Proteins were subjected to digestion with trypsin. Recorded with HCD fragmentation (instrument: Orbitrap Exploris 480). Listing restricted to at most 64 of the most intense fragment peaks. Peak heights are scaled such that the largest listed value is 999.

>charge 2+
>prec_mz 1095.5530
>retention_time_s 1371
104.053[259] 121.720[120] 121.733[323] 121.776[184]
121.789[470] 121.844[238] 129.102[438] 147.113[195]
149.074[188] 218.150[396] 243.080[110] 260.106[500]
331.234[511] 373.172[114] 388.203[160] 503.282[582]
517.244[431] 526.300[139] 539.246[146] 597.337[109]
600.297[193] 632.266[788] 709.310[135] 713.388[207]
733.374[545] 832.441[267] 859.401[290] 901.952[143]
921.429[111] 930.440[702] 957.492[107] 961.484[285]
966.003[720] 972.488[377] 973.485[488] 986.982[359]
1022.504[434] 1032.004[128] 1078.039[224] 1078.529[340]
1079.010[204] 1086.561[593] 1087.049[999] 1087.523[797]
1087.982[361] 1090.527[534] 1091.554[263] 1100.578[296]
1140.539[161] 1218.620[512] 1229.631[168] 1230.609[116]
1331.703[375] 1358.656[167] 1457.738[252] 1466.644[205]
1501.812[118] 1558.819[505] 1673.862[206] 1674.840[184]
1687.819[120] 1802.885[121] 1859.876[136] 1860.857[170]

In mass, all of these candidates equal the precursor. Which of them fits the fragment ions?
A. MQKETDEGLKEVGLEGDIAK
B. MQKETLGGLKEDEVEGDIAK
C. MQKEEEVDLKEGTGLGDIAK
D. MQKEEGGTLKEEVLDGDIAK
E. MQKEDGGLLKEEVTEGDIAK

Choice E, MQKEDGGLLKEEVTEGDIAK.

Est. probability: 0.99
Fragment assignments:
- 1087.049: p-NH3^2+
- 632.266: b5
- 966.003: y18^2+
- 930.440: b17^2+
- 503.282: y5
- 733.374: y7
- 1090.527: y10
- 1218.620: y11
- 331.234: y3
- 1558.819: y15
- 260.106: b2
- 129.102: y1-H2O
- 1022.504: b19^2+
- 517.244: b4
- 218.150: y2
- 972.488: b9
- 1331.703: y12
- 986.982: b18^2+
- 1100.578: b10
- 859.401: b8
- 961.484: y9
- 832.441: y8
- 104.053: M immonium
- 1457.738: b13
- 1673.862: y16
- 147.113: y1
- 1229.631: b11
- 1358.656: b12
- 388.203: b3
- 901.952: y17^2+
- 1859.876: b17
- 1687.819: b15
- 1501.812: y14
- 373.172: int KED
- 921.429: b17-H2O^2+
- 243.080: b2-NH3
- 957.492: y18-NH3^2+